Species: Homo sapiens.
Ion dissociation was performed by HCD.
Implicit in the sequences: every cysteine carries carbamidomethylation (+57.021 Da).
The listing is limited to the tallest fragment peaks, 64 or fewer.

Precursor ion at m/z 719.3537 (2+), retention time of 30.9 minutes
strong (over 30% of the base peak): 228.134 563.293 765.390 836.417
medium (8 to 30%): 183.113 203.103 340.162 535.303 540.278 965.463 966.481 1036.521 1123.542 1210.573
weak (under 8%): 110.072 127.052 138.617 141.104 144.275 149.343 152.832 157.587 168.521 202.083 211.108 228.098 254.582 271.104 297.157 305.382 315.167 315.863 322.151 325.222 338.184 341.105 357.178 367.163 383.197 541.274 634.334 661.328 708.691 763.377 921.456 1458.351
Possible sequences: {"LNSSAEAPQSLHPS": "near certain"}
Formula: C60H96N18O23 | Theoretical neutral mass: 1436.6896 Da | Error: +2.3 ppm | Intensity explained: 73% | Organism: Homo sapiens | Residues the ladder does not order: L1-N2, P8-Q9, S10-L11, P13-S14
Ions assigned: y7 (765.390), b2 (228.134), int. PQSLH (563.293), y8 (836.417), y9 (965.463), y3 (340.162), y12 (1210.573), y2 (203.103), y10 (1036.521), y11 (1123.542), y5 (540.278), y3-18 (322.151), y7(2+) (383.197), int. NS (202.083), b3 (315.167), b2-17 (211.108), imm. H (110.072), int. SLH (338.184), b3-18 (297.157)